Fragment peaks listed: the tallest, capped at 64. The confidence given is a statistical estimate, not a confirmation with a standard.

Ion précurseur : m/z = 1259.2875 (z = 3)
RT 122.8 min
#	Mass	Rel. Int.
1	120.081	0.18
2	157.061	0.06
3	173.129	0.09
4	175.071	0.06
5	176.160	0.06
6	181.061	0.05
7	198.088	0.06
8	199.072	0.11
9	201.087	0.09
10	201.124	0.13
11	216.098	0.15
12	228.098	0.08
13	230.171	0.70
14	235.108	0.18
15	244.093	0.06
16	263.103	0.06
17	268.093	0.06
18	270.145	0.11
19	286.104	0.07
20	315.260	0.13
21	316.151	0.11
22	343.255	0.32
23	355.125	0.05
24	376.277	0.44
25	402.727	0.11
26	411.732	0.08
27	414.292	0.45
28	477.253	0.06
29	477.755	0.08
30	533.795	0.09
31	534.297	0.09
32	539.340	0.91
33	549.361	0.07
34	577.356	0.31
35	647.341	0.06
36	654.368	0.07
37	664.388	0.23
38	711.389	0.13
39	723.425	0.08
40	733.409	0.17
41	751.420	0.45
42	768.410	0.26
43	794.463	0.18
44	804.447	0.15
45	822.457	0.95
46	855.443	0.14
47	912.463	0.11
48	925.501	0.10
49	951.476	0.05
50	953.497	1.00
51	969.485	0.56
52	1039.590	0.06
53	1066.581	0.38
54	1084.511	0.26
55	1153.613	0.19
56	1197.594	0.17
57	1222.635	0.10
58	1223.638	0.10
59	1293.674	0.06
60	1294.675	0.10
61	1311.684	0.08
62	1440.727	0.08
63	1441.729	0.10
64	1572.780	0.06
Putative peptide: (tmt)-LAYSSAMLSSAESSLDFSQSSSLLN(deam)GGSGGDYK(tmt)
Estimated confidence: very strong
Molecular formula: C156[13C]8H257N37[15N]2O60S; Calculated mass: 3774.8188 Da; Precursor error: +5.8 ppm; Backbone bonds with an ion: 21 of 32; Measured neutral mass: 3774.841 Da; Order not fixed by the main ion series: S10-A11, S13-L23
Peaks accounted for: 953.497: b7; 822.457: b6; 539.340: y2; 230.171: cleaved tag; 969.485: y8; 751.420: b5; 414.292: b2; 376.277: y1; 1066.581: b8; 343.255: b1; 577.356: b3; 1084.511: y9; 768.410: y5; 664.388: b4; 1153.613: b9; 120.081: F immonium; 235.108: internal AY; 794.463: a6; 1197.594: y10; 733.409: b5-18; 216.098: internal SQ; 804.447: b6-18; 855.443: y6; 315.260: a1; 711.389: y4; 201.124: internal LS; 316.151: internal SLD; 912.463: y7; 1441.729: b12+i; 925.501: a7; 1294.675: b11-18+i; 1223.638: b10-18+i; 1222.635: b10-18; 173.129: internal LS-28; 201.087: internal AE; 1440.727: b12; 723.425: a5; 1311.684: b11; 654.368: y3; 549.361: a3; 1293.674: b11-18; 175.071: internal SS; 263.103: internal DF; 157.061: internal SS-18; 198.088: internal SQ-18; 951.476: y8-18

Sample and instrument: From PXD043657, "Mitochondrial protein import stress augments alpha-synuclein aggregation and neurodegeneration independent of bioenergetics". The sample analysed here came from Mus musculus. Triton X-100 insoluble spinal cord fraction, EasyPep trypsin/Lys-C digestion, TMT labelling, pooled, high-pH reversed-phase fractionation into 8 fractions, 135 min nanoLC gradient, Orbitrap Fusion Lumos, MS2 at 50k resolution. Conditions of this sample: material: spinal cord, Triton X-100 insoluble fraction; extract: 0.5% Triton X-100 insoluble fraction. Digestion enzyme: trypsin. Instrument for these spectra: Orbitrap Fusion Lumos.